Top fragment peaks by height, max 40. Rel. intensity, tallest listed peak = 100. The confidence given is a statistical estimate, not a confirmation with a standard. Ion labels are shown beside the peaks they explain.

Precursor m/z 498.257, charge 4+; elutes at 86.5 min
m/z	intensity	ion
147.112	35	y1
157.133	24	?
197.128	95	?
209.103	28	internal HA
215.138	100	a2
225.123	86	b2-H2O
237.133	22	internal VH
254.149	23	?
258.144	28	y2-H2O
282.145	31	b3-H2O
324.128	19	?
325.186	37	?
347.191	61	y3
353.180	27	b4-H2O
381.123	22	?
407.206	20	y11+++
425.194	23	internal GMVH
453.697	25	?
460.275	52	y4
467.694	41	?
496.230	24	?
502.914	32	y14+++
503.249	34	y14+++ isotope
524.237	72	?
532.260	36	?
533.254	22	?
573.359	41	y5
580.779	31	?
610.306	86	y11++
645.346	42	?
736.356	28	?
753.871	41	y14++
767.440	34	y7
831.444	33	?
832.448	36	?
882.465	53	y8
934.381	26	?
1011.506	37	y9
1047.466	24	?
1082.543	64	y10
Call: ELGALGMVHAEN(+0.98)GHLIAEK
Chance of being right: 0.99
Elemental formula: C86H140N24O28S
Calculated monoisotopic mass: 1988.9990 Da
Intensity explained: 59%
Observed mass: 1988.999 Da

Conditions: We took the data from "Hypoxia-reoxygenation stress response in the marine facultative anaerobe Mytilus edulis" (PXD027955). Sample source (organism): Mytilus edulis. Digestion was done with trypsin. The mass spectrometer was Q Exactive.